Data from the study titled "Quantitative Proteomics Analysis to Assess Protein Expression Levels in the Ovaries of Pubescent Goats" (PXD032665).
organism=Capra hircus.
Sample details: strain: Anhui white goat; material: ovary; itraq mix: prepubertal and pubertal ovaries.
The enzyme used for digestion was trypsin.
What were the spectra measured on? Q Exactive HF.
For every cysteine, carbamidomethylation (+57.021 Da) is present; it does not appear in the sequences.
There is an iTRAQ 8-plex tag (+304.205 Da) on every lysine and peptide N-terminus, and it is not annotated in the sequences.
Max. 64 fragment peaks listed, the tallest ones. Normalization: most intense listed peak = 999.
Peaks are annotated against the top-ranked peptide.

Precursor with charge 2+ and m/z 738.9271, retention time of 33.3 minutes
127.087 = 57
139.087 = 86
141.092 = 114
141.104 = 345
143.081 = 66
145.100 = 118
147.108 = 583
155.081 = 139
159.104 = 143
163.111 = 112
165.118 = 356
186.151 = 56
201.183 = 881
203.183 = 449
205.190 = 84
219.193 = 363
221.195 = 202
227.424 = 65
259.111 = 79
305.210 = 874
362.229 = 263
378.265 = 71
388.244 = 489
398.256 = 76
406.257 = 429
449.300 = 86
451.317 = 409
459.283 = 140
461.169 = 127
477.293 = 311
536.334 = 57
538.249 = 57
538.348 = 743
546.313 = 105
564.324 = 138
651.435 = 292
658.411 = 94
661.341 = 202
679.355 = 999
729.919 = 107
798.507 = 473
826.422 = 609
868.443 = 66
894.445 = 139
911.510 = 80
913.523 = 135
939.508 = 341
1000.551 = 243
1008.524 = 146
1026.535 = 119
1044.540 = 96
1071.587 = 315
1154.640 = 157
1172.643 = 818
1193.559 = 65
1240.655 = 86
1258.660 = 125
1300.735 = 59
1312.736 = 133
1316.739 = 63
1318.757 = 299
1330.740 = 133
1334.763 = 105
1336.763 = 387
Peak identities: y1 at 451.32, y2 at 538.35, y3 at 651.44, y4 at 798.51, y5 at 913.52, y6 at 1000.55, y7 at 1071.59, b1 at 406.26, b2 at 477.29, b3 at 564.32, b4 at 679.36, b5 at 826.42, b6 at 939.51, b7 at 1026.54, b2-H2O at 459.28, b3-H2O at 546.31, b4-H2O at 661.34, b7-H2O at 1008.52, a1 at 378.27, a2 at 449.30, a3 at 536.33, a6 at 911.51, parent-H2O++ at 729.92, cleaved tag at 305.21
Best candidate: TASDFISK
Conf.: firm
Competing matches: none
Modified residues: only the fixed ones | Chemical formula: C52[13C]14H109N15[15N]2O20 | Error: -3.3 ppm | Cleavages seen: 7 of 7 | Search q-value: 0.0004